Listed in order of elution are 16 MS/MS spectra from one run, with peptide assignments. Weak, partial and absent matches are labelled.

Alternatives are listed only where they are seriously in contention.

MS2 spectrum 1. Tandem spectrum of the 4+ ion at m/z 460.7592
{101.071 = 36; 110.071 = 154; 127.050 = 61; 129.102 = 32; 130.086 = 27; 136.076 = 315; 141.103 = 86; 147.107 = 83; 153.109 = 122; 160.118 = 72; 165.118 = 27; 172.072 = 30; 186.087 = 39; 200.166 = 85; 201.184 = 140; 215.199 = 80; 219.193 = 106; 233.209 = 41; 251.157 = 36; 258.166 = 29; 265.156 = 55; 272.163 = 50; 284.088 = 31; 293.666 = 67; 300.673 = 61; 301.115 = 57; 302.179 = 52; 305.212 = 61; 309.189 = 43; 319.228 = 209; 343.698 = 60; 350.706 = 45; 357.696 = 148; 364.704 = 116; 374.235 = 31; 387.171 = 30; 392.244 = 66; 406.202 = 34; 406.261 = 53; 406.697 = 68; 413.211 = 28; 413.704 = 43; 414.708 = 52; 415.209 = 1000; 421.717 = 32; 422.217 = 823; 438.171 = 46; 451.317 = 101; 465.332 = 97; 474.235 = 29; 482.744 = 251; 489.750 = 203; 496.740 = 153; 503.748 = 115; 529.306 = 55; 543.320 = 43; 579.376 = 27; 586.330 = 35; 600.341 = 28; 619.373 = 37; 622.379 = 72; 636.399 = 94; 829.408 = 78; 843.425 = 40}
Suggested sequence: unidentified
Neutral mass: 1839.008 Da

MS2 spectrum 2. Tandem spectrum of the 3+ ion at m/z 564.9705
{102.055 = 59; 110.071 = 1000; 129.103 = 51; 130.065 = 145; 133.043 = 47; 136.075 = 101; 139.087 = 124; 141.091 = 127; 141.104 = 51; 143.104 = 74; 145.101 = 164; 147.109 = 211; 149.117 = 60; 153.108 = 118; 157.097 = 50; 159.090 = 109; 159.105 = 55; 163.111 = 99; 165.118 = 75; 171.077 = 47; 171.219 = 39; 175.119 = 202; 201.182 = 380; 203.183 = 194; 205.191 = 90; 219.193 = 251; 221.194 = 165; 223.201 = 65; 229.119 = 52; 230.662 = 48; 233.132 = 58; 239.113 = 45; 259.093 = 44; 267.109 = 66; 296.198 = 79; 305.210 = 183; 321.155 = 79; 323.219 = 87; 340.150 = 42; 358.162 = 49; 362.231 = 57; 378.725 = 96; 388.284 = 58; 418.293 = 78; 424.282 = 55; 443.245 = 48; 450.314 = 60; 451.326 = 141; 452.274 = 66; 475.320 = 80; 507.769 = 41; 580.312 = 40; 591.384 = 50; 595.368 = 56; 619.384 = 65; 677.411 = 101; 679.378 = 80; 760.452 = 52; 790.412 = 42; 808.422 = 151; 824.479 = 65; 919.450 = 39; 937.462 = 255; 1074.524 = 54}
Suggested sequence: K(+304.21)WHEEVEIYR, probability 0.75 or (+304.21)-KWHEEVEIYR, probability 0.15
Neutral mass: 1691.890 Da
Annotation for the first candidate: {"102.06": "immonium E", "110.07": "immonium H", "136.08": "immonium Y", "159.09": "immonium W", "175.12": "y1", "305.21": "intact tag", "321.16": "y2-NH3", "340.15": "internal EEV-H2O", "358.16": "internal EEV", "378.73": "b3 2+", "443.25": "b4 2+", "507.77": "b5 2+", "580.31": "y4", "591.38": "a2", "619.38": "b2", "679.38": "y5", "790.41": "y6-H2O", "808.42": "y6", "919.45": "y7-H2O", "937.46": "y7", "1074.52": "y8"}

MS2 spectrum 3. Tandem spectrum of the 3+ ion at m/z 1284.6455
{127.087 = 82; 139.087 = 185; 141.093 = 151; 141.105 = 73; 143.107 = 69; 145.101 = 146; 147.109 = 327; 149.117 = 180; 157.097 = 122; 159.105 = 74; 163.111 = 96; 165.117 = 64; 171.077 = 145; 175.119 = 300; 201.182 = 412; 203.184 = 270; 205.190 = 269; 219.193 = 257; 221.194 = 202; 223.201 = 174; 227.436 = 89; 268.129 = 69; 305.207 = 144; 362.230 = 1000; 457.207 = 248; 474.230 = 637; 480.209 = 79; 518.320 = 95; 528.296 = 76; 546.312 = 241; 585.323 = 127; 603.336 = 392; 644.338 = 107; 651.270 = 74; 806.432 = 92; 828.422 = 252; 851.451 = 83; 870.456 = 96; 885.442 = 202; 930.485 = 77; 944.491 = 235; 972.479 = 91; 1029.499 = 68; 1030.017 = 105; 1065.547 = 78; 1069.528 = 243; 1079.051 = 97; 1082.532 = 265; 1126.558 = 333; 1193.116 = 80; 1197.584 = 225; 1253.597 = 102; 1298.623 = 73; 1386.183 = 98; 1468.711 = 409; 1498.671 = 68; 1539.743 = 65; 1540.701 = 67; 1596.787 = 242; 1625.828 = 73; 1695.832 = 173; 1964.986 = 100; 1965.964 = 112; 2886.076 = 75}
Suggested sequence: (+304.21)-GPSGPP(+15.99)GP(+15.99)DGNK(+304.21)GEP(+15.99)GVVGAP(+15.99)GTAGPSGPSGLP(+15.99)GER, probability 0.60
Neutral mass: 3850.915 Da
Annotation: {"157.10": "internal GV", "171.08": "internal P(+15.99)G", "175.12": "y1", "268.13": "internal GPP(+15.99)", "362.23": "b1", "457.21": "y4-NH3", "474.23": "y4", "518.32": "a3", "546.31": "b3", "585.32": "b4-H2O", "603.34": "b4", "644.34": "y6", "828.42": "y8", "851.45": "b12 2+", "870.46": "b7", "885.44": "y9", "944.49": "b14 2+", "972.48": "y10", "1069.53": "y11", "1079.05": "b17 2+", "1126.56": "y12", "1197.58": "y13", "1298.62": "y14", "1468.71": "y16", "1539.74": "y17", "1596.79": "y18", "1695.83": "y19", "1964.99": "y22"}

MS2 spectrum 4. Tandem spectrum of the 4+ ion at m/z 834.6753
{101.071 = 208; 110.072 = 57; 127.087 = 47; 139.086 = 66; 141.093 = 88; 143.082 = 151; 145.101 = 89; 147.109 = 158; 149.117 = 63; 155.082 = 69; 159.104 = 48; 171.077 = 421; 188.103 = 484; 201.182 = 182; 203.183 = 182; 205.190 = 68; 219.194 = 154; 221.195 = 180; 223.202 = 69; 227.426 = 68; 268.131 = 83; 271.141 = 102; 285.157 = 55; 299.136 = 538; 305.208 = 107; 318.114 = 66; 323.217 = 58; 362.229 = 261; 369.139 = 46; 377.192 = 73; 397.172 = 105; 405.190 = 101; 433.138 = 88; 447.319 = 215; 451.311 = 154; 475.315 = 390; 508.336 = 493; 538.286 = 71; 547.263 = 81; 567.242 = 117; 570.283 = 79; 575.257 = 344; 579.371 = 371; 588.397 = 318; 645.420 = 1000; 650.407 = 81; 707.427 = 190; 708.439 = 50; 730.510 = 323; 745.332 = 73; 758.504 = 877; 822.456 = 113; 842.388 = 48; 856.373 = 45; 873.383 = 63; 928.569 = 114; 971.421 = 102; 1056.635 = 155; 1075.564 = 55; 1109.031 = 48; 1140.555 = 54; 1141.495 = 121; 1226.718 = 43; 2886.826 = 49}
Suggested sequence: (+304.21)-GLLGLP(+15.99)GQP(+15.99)GPP(+15.99)GHP(+15.99)GPP(+15.99)GEP(+15.99)GM(+15.99)DGAAGK(+304.21), probability 0.45
Neutral mass: 3334.672 Da
Annotation: {"101.07": "immonium Q", "110.07": "immonium H", "143.08": "internal AA", "171.08": "internal P(+15.99)G", "305.21": "intact tag", "362.23": "b1", "433.14": "internal P(+15.99)GM(+15.99)D", "447.32": "a2", "451.31": "y1", "475.32": "b2", "508.34": "y2", "538.29": "y9-CH4SO 2+", "570.28": "y9 2+", "575.26": "internal P(+15.99)GPP(+15.99)GH", "579.37": "y3", "588.40": "b3", "645.42": "b4", "650.41": "y4", "707.43": "y5", "730.51": "a5", "758.50": "b5", "822.46": "y6", "928.57": "b7", "1056.64": "b8", "1075.56": "y9-CH4SO"}

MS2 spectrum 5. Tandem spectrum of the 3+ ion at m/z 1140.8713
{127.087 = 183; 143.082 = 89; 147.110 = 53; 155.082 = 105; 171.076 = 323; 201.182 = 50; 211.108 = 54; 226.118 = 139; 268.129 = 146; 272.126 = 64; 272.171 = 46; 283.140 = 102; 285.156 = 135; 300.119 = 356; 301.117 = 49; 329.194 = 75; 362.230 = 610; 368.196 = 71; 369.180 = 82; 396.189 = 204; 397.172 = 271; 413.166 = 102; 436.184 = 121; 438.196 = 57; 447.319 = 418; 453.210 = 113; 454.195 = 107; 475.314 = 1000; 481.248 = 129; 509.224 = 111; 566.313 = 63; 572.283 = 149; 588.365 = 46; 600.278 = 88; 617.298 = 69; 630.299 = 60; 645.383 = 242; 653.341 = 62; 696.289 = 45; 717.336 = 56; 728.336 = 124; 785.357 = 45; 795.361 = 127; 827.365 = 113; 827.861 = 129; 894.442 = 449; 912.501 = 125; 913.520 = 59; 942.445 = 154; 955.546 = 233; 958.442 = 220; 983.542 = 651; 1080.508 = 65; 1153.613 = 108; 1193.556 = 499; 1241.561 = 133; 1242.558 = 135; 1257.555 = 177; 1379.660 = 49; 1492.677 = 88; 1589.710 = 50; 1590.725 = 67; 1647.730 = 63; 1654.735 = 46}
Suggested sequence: (+304.21)-GLP(+15.99)GPP(+15.99)GAP(+15.99)GPQGFQGPP(+15.99)GEP(+15.99)GEP(+15.99)GASGPM(+15.99)GPR, probability 0.30
Neutral mass: 3419.592 Da
Annotation: {"268.13": "internal P(+15.99)GP", "272.17": "y2", "283.14": "internal GPQ", "300.12": "internal P(+15.99)GE", "329.19": "y3", "362.23": "b1", "396.19": "internal P(+15.99)GPQ", "397.17": "internal PP(+15.99)GE", "413.17": "internal P(+15.99)GEP(+15.99)", "438.20": "internal P(+15.99)GPP(+15.99)G", "447.32": "a2", "453.21": "internal P(+15.99)GPQG", "475.31": "b2", "588.37": "b3", "600.28": "internal P(+15.99)GPQGF", "630.30": "y6", "645.38": "b4", "717.34": "y7", "795.36": "y17-CH4SO 2+", "827.37": "y17 2+", "827.86": "y17 2+ iso1", "894.44": "y10-CH4SO", "912.50": "b7", "955.55": "a8", "958.44": "y10", "983.54": "b8", "1080.51": "y12-CH4SO", "1153.61": "b10", "1193.56": "y13-CH4SO", "1257.56": "y13", "1589.71": "y17-CH4SO", "1590.73": "y17-CH4SO iso1"}

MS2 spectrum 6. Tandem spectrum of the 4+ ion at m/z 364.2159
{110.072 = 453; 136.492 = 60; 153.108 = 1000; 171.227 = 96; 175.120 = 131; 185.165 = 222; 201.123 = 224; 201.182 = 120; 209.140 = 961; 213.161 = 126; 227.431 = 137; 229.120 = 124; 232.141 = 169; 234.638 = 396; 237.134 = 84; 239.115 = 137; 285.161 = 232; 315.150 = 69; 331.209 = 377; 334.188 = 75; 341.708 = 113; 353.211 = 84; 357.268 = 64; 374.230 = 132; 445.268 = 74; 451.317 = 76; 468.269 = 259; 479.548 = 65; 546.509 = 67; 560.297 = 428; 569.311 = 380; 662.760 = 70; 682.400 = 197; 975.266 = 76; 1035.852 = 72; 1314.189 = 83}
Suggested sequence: (+304.21)-S(-18.01)ADLVLTHVGR, probability 0.80 or (+304.21)-SAD(-18.01)LVLTHVGR, probability 0.10
Neutral mass: 1452.834 Da
Annotation for the first candidate: {"110.07": "immonium H", "175.12": "y1", "185.17": "internal LV-CO", "201.12": "internal DL-CO", "209.14": "internal HV-CO", "213.16": "internal LV", "229.12": "internal DL", "232.14": "y2", "234.64": "y4 2+", "237.13": "internal HV", "239.12": "internal TH", "285.16": "y5 2+", "331.21": "y3", "341.71": "y6 2+", "374.23": "b1", "445.27": "b2", "468.27": "y4", "560.30": "b3", "569.31": "y5", "682.40": "y6"}

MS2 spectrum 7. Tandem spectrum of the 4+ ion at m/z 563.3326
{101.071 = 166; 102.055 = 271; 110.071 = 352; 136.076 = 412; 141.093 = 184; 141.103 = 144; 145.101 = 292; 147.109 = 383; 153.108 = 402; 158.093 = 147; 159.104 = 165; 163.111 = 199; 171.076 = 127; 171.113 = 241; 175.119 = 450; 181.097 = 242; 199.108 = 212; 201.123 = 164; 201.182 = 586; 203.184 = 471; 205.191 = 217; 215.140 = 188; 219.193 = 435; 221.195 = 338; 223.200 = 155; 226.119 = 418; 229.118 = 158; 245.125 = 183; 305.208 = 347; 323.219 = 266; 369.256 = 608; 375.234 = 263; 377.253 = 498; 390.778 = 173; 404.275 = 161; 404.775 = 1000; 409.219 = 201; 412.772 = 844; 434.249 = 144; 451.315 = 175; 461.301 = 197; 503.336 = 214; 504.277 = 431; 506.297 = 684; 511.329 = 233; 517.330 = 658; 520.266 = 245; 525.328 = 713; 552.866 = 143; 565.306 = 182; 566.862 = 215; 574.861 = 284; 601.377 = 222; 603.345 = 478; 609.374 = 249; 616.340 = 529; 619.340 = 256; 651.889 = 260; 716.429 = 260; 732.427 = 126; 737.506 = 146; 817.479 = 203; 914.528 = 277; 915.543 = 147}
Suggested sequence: (+304.21)-K(+304.21)AP(+15.99)QVSTPTLVEISR, probability 0.70
Neutral mass: 2249.301 Da
Annotation: {"101.07": "immonium Q", "102.06": "immonium E", "158.09": "y1-NH3", "175.12": "y1", "245.13": "y2-NH3", "369.26": "b1 2+", "375.23": "y3", "404.78": "b2 2+", "461.30": "b3 2+", "504.28": "y4", "525.33": "b4 2+", "574.86": "b5 2+", "603.35": "y5", "609.37": "b6-H2O 2+", "716.43": "y6", "737.51": "b1", "817.48": "y7", "914.53": "y8"}

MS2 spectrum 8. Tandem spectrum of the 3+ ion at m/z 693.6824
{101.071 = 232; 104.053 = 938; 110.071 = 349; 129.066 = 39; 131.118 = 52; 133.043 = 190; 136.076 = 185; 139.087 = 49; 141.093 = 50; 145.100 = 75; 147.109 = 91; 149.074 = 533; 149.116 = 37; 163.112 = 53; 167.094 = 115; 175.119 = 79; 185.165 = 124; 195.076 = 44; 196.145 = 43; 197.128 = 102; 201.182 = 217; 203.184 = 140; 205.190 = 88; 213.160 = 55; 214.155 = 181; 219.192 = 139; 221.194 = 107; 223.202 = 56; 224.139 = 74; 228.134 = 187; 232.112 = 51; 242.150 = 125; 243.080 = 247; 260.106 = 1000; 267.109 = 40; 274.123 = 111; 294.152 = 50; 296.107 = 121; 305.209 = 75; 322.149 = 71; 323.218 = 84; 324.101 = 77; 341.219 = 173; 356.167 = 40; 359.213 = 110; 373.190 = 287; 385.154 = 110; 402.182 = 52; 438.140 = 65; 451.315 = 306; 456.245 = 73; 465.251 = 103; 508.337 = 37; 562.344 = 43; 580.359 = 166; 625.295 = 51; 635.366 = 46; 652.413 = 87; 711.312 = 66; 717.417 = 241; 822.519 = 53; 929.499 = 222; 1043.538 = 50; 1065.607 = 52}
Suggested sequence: MQLVQLC(+57.02)YNPDHEK(+304.21), probability 0.99
Chemical formula: C83[13C]7H143N24[15N]O27S2 | Neutral mass: 2078.025 Da
Annotation: {"101.07": "immonium Q", "104.05": "immonium M", "110.07": "immonium H", "133.04": "immonium C(cam)", "136.08": "immonium Y", "185.17": "internal LV-CO", "213.16": "internal LV", "214.16": "internal QL-CO", "228.13": "internal VQ", "232.11": "a2", "242.15": "internal QL", "243.08": "b2-NH3", "260.11": "b2", "267.11": "internal HE", "274.12": "internal LC(+57.02)", "296.11": "internal C(+57.02)Y-CO", "305.21": "intact tag", "324.10": "internal C(+57.02)Y", "341.22": "internal QLV", "356.17": "b3-NH3", "359.21": "y3 2+", "373.19": "b3", "402.18": "internal QLC(+57.02)", "438.14": "internal C(+57.02)YN", "451.32": "y1", "456.25": "y5-H2O 2+", "465.25": "y5 2+", "562.34": "y2-H2O", "580.36": "y2", "717.42": "y3", "929.50": "y5", "1043.54": "y6"}

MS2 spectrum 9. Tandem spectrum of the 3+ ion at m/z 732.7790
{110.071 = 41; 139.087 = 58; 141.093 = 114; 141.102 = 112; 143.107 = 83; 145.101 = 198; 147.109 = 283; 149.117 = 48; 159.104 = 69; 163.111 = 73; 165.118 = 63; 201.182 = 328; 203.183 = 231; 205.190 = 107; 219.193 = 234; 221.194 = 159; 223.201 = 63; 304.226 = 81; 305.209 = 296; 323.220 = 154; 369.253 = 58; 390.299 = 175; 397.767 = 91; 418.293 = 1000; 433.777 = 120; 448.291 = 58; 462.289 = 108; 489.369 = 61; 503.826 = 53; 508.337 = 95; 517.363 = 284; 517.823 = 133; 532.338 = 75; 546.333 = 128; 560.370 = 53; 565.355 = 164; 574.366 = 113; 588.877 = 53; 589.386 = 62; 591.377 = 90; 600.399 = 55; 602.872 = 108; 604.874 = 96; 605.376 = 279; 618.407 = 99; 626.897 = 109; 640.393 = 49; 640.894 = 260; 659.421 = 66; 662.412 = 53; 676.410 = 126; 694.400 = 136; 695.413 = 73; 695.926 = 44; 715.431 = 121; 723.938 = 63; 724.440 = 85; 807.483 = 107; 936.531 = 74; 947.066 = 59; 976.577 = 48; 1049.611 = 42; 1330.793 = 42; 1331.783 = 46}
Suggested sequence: (+304.21)-K(+304.21)EPALLELE(+57.02)GK(+304.21), probability 0.40
Neutral mass: 2195.315 Da
Annotation: {"305.21": "intact tag", "369.25": "b1 2+", "433.78": "b2 2+", "508.34": "y2", "517.82": "b4 2+", "565.36": "b5-H2O 2+", "574.37": "b5 2+", "694.40": "y3", "807.48": "y4", "936.53": "y5", "1049.61": "y6", "1330.79": "y9"}

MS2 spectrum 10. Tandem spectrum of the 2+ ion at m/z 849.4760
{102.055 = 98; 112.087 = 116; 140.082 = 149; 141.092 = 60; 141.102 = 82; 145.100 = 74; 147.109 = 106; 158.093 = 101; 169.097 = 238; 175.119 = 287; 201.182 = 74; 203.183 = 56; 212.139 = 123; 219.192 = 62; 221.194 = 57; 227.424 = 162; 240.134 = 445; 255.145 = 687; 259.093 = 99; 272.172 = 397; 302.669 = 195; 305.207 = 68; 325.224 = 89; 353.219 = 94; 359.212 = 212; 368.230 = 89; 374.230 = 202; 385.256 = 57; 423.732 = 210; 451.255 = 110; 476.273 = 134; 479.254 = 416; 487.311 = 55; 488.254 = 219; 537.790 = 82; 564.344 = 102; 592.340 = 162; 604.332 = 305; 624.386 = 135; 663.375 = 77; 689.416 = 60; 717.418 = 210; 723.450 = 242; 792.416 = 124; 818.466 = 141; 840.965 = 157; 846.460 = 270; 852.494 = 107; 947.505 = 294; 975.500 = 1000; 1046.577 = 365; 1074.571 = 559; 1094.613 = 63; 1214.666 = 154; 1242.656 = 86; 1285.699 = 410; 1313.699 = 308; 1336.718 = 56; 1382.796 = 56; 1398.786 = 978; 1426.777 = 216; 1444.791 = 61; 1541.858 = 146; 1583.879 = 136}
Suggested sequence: none found
Neutral mass: 1696.937 Da

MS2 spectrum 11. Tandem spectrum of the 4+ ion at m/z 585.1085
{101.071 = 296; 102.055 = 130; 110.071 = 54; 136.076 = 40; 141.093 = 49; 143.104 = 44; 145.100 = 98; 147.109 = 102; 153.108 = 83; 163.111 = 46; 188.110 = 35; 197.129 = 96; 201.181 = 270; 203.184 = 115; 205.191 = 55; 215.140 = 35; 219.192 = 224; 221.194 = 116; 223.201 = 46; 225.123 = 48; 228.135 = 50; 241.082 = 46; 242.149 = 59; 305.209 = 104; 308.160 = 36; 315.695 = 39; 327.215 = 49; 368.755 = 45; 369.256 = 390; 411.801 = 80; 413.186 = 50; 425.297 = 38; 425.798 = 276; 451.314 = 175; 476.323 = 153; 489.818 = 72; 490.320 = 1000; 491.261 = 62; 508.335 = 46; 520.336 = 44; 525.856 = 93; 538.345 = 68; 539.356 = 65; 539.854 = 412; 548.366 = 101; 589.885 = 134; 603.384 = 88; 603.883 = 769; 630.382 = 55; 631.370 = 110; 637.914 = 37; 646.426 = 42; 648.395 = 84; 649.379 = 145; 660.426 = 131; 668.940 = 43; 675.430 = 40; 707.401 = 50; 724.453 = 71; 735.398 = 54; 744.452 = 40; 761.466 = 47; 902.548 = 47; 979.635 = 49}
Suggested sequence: (+304.21)-K(+304.21)LEVQLQELQS(-18.01)K(+304.21), probability 0.80
Neutral mass: 2336.405 Da
Annotation: {"101.07": "immonium Q", "102.06": "immonium E", "228.14": "internal VQ", "242.15": "internal QL", "305.21": "intact tag", "315.70": "y3-H2O 2+", "369.26": "b1 2+", "425.80": "b2 2+", "451.31": "y1", "490.32": "b3 2+", "520.34": "y2", "539.85": "b4 2+", "603.88": "b5 2+", "630.38": "y3-H2O", "631.37": "y3-NH3", "648.40": "y3", "660.43": "b6 2+", "724.45": "b7 2+", "744.45": "y4-NH3", "979.64": "b3"}

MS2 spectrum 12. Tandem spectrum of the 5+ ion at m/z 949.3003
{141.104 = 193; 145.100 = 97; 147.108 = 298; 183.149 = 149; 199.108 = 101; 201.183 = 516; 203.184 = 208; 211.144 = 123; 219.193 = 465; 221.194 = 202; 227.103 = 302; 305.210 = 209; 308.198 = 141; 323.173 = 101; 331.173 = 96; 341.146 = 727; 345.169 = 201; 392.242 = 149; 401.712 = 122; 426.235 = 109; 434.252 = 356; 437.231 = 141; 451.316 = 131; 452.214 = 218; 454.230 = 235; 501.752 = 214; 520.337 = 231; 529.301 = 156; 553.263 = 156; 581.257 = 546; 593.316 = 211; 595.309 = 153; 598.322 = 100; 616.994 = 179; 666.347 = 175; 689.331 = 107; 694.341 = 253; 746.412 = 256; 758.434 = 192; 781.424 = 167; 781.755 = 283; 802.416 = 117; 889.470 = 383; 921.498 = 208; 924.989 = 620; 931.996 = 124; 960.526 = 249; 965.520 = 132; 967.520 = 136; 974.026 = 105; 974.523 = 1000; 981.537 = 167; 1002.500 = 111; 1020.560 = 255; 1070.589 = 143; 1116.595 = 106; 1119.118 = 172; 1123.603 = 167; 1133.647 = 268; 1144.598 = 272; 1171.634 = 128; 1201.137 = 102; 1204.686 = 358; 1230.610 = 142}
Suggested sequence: (+304.21)-SHC(+57.02)IAEIDK(+304.21)DAVPENLPPLTADFAEDK(+304.21)EVC(+71.04)K(+304.21), probability 0.65
Neutral mass: 4741.465 Da
Annotation: {"305.21": "intact tag", "308.20": "internal LPP", "341.15": "internal PEN", "345.17": "b3 2+", "392.24": "b1", "401.71": "b4 2+", "437.23": "b5 2+", "451.32": "y1", "454.23": "internal PENL", "501.75": "b6 2+", "529.30": "b2", "593.32": "b10 3+", "595.31": "internal PPLTAD", "616.99": "b11 3+", "689.33": "b3", "781.42": "y15 3+", "781.76": "y15 3+ iso1", "802.42": "b4", "889.47": "b10 2+", "924.99": "b11 2+", "932.00": "y10 2+", "965.52": "y20 3+", "967.52": "y11 2+", "974.52": "b12 2+", "1002.50": "b6", "1144.60": "b15 2+", "1171.63": "y15 2+", "1201.14": "b16 2+", "1230.61": "b8"}

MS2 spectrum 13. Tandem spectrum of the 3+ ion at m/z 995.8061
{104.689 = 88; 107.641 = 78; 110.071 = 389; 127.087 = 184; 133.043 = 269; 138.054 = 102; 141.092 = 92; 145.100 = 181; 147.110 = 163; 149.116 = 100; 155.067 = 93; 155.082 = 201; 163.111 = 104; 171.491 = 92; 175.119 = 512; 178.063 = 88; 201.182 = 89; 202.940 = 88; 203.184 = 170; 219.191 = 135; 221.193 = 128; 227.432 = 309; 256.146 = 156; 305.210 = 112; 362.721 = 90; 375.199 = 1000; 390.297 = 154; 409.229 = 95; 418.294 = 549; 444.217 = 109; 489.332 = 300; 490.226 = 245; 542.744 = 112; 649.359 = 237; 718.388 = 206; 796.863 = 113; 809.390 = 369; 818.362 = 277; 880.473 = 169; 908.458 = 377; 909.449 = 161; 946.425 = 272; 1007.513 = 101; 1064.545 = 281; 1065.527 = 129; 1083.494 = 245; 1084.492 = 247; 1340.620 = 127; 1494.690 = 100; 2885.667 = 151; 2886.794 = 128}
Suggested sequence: (+304.21)-LAC(+57.02)C(+57.02)VVGLC(+57.02)GPGPWAHQAQEN(+0.98)AER, probability 0.99
Chemical formula: C119[13C]7H197N38[15N]O39S3 | Neutral mass: 2984.396 Da
Annotation: {"110.07": "immonium H", "127.09": "internal GP-CO", "133.04": "immonium C(cam)", "155.08": "internal GP", "175.12": "y1", "305.21": "intact tag", "375.20": "y3", "390.30": "a1", "418.29": "b1", "489.33": "b2", "490.23": "y4", "649.36": "b3", "809.39": "b4", "818.36": "y7", "908.46": "b5", "946.43": "y8", "1007.51": "b6", "1064.55": "b7", "1083.49": "y9", "1084.49": "y9 iso1", "1340.62": "y11", "1494.69": "y13"}

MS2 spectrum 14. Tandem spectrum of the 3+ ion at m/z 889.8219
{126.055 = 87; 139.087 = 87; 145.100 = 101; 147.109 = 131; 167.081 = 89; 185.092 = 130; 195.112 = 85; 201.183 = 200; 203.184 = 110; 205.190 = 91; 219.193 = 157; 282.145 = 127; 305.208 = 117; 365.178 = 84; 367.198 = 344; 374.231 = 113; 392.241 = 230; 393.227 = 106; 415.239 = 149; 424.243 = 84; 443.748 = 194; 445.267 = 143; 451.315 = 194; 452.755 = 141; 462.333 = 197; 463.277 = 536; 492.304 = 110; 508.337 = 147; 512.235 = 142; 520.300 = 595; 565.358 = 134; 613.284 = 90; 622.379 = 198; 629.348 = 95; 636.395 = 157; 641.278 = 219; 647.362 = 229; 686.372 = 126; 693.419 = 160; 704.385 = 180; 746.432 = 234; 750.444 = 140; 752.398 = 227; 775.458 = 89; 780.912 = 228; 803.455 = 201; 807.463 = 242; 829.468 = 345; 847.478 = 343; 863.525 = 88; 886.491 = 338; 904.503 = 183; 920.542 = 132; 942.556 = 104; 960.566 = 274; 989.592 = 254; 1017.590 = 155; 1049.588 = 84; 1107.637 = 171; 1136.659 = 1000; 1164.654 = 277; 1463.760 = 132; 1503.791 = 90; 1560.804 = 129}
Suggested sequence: (+304.21)-SAPSVTLFPPSTEE(+57.02)LNANK(+304.21), probability 0.65
Neutral mass: 2666.444 Da
Annotation: {"282.15": "internal PPS", "392.24": "b1", "445.27": "b2-H2O", "451.32": "y1", "463.28": "b2", "512.24": "internal PPSTE", "565.36": "y2", "629.35": "b4-H2O", "636.40": "y3", "647.36": "b4", "746.43": "b5", "750.44": "y4", "780.91": "y11 2+", "829.47": "b6-H2O", "847.48": "b6", "863.53": "y5", "942.56": "b7-H2O", "960.57": "b7", "1049.59": "y6", "1107.64": "b8", "1463.76": "y10", "1560.80": "y11"}

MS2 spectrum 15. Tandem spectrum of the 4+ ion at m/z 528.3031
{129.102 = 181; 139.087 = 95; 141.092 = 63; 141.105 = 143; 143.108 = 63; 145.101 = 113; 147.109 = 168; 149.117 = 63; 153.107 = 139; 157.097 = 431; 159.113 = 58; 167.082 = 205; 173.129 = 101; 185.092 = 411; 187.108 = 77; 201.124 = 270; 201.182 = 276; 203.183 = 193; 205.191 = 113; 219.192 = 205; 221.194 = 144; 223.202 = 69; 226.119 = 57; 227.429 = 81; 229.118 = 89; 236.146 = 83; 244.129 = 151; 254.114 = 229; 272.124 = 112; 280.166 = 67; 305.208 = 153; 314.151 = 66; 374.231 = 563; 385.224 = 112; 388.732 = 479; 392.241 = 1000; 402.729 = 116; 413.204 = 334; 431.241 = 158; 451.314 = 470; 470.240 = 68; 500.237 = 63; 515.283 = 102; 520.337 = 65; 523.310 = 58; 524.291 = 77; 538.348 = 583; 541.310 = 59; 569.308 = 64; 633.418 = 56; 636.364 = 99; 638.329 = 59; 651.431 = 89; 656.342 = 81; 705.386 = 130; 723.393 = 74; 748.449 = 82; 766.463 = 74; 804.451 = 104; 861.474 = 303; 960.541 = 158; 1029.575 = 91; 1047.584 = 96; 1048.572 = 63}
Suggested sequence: unknown
Neutral mass: 2109.183 Da

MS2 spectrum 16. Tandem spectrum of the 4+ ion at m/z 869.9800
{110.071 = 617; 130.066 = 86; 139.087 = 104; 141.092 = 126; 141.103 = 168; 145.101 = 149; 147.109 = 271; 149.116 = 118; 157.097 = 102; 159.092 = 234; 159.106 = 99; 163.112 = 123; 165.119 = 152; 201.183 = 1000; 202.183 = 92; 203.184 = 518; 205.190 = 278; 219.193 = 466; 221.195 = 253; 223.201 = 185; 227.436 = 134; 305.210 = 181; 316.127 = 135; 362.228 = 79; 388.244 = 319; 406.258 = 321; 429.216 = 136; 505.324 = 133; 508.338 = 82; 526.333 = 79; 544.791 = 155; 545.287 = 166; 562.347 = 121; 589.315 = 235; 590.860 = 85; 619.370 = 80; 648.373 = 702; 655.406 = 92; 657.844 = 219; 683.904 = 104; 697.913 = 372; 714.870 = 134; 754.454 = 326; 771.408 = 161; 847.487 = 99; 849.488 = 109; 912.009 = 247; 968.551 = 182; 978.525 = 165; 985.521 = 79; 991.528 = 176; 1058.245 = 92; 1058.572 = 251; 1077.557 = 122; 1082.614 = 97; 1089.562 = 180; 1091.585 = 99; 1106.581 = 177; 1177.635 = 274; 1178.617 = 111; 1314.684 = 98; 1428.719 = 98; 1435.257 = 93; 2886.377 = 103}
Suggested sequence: (+304.21)-TVGGK(+304.21)EDVIWELLNHAQEH(+57.02)FGK(+304.21), probability 0.90
Chemical formula: C136[13C]21H246N41[15N]3O44 | Neutral mass: 3475.891 Da
Annotation: {"110.07": "immonium H", "157.10": "internal VG", "159.09": "immonium W", "305.21": "intact tag", "316.13": "internal WE", "406.26": "b1", "505.32": "b2", "508.34": "y2", "526.33": "b5 2+", "544.79": "y6-H2O 2+", "545.29": "y6-NH3 2+", "562.35": "b3", "589.32": "y7 2+", "590.86": "b6 2+", "619.37": "b4", "648.37": "b7 2+", "655.41": "y3", "657.84": "y8 2+", "697.91": "b8 2+", "714.87": "y9 2+", "754.45": "b9 2+", "771.41": "y10 2+", "847.49": "b10 2+", "849.49": "y4", "912.01": "b11 2+", "968.55": "b12 2+", "978.53": "y5", "985.52": "y13 2+", "991.53": "y20 3+", "1089.56": "y6-NH3", "1091.59": "y15 2+", "1106.58": "y6", "1177.64": "y7", "1314.68": "y8", "1428.72": "y9"}

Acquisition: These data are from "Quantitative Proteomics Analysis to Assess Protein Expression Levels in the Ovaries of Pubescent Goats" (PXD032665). Sample: Capra hircus. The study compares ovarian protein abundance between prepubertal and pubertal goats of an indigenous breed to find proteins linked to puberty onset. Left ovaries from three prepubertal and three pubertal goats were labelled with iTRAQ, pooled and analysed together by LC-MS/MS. Conditions of this sample: strain: Anhui white goat; material: ovary; itraq mix: prepubertal and pubertal ovaries. The proteins underwent trypsin digestion. Acquisition instrument: Q Exactive HF.